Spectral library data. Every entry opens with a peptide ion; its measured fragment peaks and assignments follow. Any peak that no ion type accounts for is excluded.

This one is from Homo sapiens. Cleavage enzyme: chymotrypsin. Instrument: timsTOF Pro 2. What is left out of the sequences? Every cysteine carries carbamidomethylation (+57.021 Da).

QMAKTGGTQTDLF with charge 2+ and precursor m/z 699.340
542.268,11.0 "b5-18"
560.283,100.0 "b5"
599.308,23.2 "b6-18"
607.815,16.3 "b12-18(2+)"
608.312,24.0 "b12-18(2+)+i"
617.321,12.5 "b6"
690.349,51.1 "precursor-18(2+)"
886.412,13.8 "b9-17"
903.432,13.2 "b9"
939.442,8.0 "y9"
1067.524,8.3 "y10"
1102.461,18.5 "b11-17"
1119.492,18.3 "b11"
Confidence: 0.99

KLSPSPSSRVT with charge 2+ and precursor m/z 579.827
358.220,8.4 "y3-17"
646.370,44.5 "y6"
733.396,29.2 "y7"
784.418,12.3 "b8"
830.445,100.0 "y8"
917.468,91.3 "y9"
1022.559,7.3 "b10-17"
1030.543,30.7 "y10"
Confidence: 0.99

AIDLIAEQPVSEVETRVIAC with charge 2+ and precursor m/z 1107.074
597.383,48.3 "b6"
618.355,48.3 "y5"
726.414,72.7 "b7"
837.443,11.6 "b8-17"
848.438,9.4 "y7"
854.465,100.0 "b8"
876.468,16.4 "b16(2+)"
926.009,11.0 "b17(2+)"
947.496,13.2 "y8"
957.498,11.6 "y17(2+)"
982.535,30.9 "b18(2+)"
983.034,71.7 "b18(2+)+i"
1009.548,15.5 "b19-17(2+)"
1018.060,14.1 "b19(2+)"
1098.552,14.5 "precursor-17(2+)"
1359.657,31.8 "y12"
Confidence: 0.99